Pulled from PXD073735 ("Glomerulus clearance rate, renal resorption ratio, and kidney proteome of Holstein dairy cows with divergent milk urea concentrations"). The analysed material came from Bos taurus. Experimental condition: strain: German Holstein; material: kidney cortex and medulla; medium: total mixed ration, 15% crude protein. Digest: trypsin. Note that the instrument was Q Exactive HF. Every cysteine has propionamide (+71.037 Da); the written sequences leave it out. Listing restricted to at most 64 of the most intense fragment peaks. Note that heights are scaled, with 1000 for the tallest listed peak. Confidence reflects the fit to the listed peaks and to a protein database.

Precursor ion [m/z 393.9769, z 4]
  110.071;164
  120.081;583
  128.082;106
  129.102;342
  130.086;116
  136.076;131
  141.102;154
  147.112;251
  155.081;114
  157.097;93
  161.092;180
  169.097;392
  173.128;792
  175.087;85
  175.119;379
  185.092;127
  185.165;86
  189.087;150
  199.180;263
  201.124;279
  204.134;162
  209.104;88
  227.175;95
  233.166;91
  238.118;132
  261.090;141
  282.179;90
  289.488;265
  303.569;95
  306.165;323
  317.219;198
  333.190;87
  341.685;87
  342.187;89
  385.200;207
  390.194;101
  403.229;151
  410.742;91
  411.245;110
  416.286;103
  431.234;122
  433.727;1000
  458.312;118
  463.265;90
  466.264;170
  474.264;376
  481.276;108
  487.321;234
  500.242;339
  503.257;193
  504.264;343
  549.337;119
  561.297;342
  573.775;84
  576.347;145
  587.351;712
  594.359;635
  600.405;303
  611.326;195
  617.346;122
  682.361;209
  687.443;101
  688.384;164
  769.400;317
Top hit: KPPGTLLPSAHAVER (confident, 99%)
Modifications: none
Formula: C70H117N21O20
Mass error: +0.1 ppm
Intensity explained: 34%
Source protein: Acyl-CoA dehydrogenase family member 10 (LOC511425, A0AAA9TJ26)
Taxon: Bos taurus
Precursor neutral mass: 1571.878 Da
Fragment assignments: 433.727 = y8^2, 594.359 = b6, 175.119 = y1, 474.264 = y4, 306.165 = y5^2, 769.400 = y7, 289.488 = y8^3, 682.361 = y6, 385.200 = y7^2, 611.326 = y5, 466.264 = int PPGTL, 110.071 = imm(H), 403.229 = y3, 576.347 = b6-H2O, 481.276 = b5, 463.265 = b5-H2O, 341.685 = y6^2
Likely also present: TSLAVLGK/2 at m/z 394.75, with 147.112 = y1, 189.087 = b2, 204.134 = y2, 317.219 = y3, 416.286 = y4, 487.321 = y5, 600.405 = y6